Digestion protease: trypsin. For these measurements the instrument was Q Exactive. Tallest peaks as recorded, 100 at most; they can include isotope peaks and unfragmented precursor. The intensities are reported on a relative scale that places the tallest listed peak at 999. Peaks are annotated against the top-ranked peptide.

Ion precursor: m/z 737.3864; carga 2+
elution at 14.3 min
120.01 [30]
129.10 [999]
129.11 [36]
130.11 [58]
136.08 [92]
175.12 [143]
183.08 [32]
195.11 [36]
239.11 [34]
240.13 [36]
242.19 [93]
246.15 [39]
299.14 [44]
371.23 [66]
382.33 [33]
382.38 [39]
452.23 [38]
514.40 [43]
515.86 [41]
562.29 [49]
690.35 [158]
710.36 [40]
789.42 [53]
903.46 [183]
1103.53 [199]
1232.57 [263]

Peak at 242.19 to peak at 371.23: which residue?
The gap comes to 129.04. The residue that fits is glutamate (E), residue mass 129.04.

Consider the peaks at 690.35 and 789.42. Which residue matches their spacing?
Taking the difference yields 99.07, in agreement with valine (V), residue mass 99.07.

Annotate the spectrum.
175.12: y1+ | 246.15: y2+ | 562.29: y5+ | 690.35: y6+ | 789.42: y7+ | 903.46: y8+ | 452.23: y8++ | 1103.53: y10+ | 1232.57: y11+ | 242.19: b2+ | 371.23: b3+

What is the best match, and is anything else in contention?
IKEAENVQQTSAR
Probability: 0.99